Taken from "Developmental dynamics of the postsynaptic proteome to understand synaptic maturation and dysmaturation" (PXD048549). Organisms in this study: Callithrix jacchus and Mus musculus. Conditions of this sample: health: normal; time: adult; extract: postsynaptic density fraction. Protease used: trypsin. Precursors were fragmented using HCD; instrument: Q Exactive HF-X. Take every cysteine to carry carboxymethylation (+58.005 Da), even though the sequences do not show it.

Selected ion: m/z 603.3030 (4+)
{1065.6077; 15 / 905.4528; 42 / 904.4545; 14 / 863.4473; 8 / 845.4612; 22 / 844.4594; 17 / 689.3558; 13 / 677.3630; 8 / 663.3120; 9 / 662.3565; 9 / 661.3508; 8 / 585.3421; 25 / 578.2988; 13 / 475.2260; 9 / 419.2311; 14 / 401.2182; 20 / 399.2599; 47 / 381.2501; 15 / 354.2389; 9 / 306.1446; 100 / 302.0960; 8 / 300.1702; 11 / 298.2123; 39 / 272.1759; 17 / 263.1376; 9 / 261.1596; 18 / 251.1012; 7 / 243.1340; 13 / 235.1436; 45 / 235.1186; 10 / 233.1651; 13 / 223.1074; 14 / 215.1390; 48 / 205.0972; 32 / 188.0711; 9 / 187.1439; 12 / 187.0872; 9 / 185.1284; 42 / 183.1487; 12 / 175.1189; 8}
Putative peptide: YVYGPLPHTFDKEWVAMQTK
Match confidence: tentative, 60%
Close rivals: none close
Measured neutral mass: 2409.183 Da
Fragment ions:
235.14,a2
263.14,b2
578.30,y5
677.36,y6
863.45,y7